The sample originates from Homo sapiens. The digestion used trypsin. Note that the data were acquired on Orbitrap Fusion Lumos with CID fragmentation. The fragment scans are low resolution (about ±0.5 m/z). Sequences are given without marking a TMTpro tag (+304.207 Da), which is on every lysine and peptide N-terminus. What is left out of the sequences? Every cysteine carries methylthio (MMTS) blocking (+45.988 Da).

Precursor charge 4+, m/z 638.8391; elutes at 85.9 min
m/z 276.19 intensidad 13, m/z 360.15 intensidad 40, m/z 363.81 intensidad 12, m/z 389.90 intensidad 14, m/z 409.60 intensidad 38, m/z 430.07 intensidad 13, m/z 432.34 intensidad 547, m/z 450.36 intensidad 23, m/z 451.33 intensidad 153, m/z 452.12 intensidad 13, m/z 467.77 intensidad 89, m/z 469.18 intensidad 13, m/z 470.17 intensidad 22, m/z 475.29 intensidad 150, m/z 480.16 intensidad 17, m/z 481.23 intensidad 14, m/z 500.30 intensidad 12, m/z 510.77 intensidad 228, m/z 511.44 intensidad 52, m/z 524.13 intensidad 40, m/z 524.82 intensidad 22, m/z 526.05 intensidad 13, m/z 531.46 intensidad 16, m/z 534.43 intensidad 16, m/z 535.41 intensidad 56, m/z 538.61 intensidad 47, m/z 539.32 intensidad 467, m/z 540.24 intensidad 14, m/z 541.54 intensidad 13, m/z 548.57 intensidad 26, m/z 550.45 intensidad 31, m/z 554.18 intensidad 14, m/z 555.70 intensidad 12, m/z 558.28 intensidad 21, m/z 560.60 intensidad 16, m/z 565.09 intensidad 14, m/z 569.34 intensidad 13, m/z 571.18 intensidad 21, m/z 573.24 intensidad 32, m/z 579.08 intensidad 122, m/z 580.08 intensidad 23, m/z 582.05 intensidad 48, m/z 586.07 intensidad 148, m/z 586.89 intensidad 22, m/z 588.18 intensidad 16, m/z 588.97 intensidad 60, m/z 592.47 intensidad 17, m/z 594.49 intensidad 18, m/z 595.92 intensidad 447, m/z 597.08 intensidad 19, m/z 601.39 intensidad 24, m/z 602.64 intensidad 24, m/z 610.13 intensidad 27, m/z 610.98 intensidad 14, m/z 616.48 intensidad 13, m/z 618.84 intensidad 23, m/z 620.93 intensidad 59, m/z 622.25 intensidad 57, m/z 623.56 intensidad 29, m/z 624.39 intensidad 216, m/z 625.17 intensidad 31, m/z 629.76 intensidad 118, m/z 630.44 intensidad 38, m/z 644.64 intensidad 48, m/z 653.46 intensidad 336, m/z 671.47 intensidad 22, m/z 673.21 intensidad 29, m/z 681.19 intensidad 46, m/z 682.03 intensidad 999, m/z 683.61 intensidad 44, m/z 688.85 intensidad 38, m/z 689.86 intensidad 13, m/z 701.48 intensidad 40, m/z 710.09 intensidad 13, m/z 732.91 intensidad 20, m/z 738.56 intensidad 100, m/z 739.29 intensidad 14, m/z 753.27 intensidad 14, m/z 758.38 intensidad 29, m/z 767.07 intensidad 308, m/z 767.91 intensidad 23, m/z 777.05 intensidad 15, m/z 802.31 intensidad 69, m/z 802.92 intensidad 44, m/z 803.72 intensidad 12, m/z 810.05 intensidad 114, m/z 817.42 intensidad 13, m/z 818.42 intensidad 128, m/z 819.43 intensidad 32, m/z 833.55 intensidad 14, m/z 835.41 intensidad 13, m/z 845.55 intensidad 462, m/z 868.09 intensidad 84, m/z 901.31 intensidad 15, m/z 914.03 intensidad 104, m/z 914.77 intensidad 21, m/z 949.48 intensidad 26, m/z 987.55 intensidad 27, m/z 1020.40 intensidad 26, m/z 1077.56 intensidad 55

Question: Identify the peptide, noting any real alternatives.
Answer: DSDPVMAGIGEEIAHFQK
ID confidence: 99%

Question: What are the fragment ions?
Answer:
y4²⁺: 432.34
y1: 451.33
y5²⁺: 467.77
b6²⁺: 475.29
b7²⁺: 510.77
b8²⁺: 539.32
y13³⁺ or y2: 579.08
b9²⁺: 595.92
b3: 622.25
b10²⁺: 624.39
y8²⁺: 653.46
y9²⁺: 682.03
y10²⁺: 738.56
y11²⁺: 767.07
b13²⁺: 810.05
b5: 818.42
b5 isotope: 819.43
b14²⁺ or y4-H2O: 845.55
y13²⁺: 868.09
b15²⁺: 914.03
b6: 949.48
b16²⁺: 987.55
b7: 1020.40
b8: 1077.56